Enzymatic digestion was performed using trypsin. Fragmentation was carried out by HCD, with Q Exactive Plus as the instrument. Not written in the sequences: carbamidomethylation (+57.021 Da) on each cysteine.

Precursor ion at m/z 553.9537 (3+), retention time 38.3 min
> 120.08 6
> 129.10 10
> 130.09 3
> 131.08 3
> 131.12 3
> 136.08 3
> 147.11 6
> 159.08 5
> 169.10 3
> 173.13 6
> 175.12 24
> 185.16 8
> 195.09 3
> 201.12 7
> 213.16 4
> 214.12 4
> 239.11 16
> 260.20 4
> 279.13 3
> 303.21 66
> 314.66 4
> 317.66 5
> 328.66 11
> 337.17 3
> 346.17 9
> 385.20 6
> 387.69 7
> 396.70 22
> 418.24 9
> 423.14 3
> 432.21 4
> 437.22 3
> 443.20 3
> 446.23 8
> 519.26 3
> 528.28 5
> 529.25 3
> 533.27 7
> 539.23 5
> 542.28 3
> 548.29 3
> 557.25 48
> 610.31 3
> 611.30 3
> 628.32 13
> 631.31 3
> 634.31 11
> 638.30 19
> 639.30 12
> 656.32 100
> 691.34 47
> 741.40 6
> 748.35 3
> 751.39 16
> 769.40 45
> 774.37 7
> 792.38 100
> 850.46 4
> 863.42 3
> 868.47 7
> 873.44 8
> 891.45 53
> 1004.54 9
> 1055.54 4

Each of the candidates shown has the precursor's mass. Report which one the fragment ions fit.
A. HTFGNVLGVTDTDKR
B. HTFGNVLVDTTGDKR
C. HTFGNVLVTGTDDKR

Candidate C. Number of matched b and y ions: 16 for A, 17 for B and 22 for C.

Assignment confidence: 99%
Fragment annotation: 175.12: y(1)+ | 303.21: y(2)+ | 418.24: y(3)+ | 533.27: y(4)+ | 634.31: y(5)+ | 317.66: y(5)++ | 691.34: y(6)+ | 346.17: y(6)++ | 792.38: y(7)+ | 396.70: y(7)++ | 891.45: y(8)+ | 446.23: y(8)++ | 1004.54: y(9)+ | 239.11: b(2)+ | 443.20: b(4)+ | 557.25: b(5)+ | 279.13: b(5)++ | 656.32: b(6)+ | 328.66: b(6)++ | 769.40: b(7)+ | 385.20: b(7)++ | 868.47: b(8)+ | 337.17: y(6)-H2O++ | 774.37: y(7)-H2O+ | 387.69: y(7)-H2O++ | 873.44: y(8)-H2O+ | 437.22: y(8)-H2O++ | 539.23: b(5)-H2O+ | 638.30: b(6)-H2O+ | 751.39: b(7)-H2O+ | 850.46: b(8)-H2O+ | 529.25: a(5)+ | 628.32: a(6)+ | 741.40: a(7)+ | 131.08: int TG-CO | 159.08: int TG | 173.13: int VT-CO | 185.16: int VL-CO | 201.12: int VT | 213.16: int VL | 214.12: int NV | 120.08: imm F